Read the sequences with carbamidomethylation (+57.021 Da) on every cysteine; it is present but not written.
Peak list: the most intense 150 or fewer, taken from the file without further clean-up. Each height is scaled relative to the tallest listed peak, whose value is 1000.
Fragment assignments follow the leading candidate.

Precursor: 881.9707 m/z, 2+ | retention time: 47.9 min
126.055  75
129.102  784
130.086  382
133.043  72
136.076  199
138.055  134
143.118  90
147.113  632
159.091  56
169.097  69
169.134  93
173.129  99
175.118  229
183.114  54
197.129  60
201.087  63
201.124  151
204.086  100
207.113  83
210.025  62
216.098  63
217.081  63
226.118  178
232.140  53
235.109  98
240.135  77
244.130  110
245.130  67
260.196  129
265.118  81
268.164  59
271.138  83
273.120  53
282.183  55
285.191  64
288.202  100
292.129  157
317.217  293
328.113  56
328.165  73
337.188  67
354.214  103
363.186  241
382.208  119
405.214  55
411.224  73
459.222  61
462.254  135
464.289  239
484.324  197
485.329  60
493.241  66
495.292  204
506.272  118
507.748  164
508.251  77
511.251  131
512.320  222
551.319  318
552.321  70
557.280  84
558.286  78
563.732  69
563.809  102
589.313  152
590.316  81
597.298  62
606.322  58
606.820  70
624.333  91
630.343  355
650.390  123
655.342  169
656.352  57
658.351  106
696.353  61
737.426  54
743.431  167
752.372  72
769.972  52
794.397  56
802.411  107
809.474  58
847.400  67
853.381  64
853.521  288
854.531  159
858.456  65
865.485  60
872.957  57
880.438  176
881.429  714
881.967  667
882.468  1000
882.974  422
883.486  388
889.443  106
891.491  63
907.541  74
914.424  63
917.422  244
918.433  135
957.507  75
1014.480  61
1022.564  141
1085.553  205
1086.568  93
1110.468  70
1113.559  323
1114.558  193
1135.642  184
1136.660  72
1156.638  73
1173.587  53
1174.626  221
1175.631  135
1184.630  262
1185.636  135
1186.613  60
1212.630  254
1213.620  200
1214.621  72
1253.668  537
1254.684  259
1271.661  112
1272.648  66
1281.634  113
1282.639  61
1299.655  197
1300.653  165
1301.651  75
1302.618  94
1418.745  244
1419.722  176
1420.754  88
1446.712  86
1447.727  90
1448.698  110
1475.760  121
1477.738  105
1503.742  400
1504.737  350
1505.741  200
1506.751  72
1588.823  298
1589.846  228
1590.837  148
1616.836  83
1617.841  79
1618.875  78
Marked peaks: 147.113 = y1 +K, 260.196 = y2 +I, 317.217 = y3 +G, 464.289 = y4 +F, 551.319 = y5 +S, 650.390 = y6 +V, 1174.626 = y11, 201.124 = b2 +VT, 589.313 = b5 +MTR, 917.422 = b8 +PCA, 459.222 = b8^2, 1014.480 = b9 +P, 507.748 = b9^2, 1113.559 = b10 +V, 557.280 = b10^2, 1212.630 = b11 +V, 606.820 = b11^2, 1299.655 = b12 +S, 1446.712 = b13 +F, 1503.742 = b14 +G, 752.372 = b14^2, 1616.836 = b15 +I, 129.102 = y1-H2O, 130.086 = y1-NH3, 1156.638 = y11-H2O, 183.114 = b2-H2O, 1281.634 = b12-H2O, 173.129 = a2, 889.443 = a8, 1085.553 = a10, 1184.630 = a11, 1271.661 = a12, 872.957 = precursor-H2O^2, 881.967 = precursor^2, 268.164 = int(APV), 292.129 = int(SFG), 405.214 = int(SFGI), 133.043 = imm C(cam), 508.251 = b9^2 M+1, 552.321 = y5 M+1, 590.316 = b5 M+1, 882.468 = precursor^2 M+1, 882.974 = precursor^2 M+2, 918.433 = b8 M+1, 1114.558 = b10 M+1, 1175.631 = y11 M+1, 1185.636 = a11 M+1, 1282.639 = b12-H2O M+1, 1300.653 = b12 M+1, 1301.651 = b12 M+2, 1447.727 = b13 M+1, 1504.737 = b14 M+1, 1505.741 = b14 M+2, 1506.751 = b14 M+3, 1617.841 = b15 M+1
Match: VTMTRPCAPVVSFGIK
Est. probability: 99%
Mods: only the fixed ones
Calculated mass: 1761.9270 Da
Precursor error: -0.1 ppm
Explained intensity: 48%
Backbone bonds with an ion: 10 of 15
Precursor neutral mass: 1761.927 Da
Stretches of unproven order: V1-T2, M3-R5, P6-A8

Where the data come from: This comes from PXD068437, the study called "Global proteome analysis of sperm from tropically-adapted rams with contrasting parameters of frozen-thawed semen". Organism: Ovis aries. Sample conditions: strain: hair sheep. Peptides were generated by digestion with trypsin. Acquisition was done on Q Exactive Plus.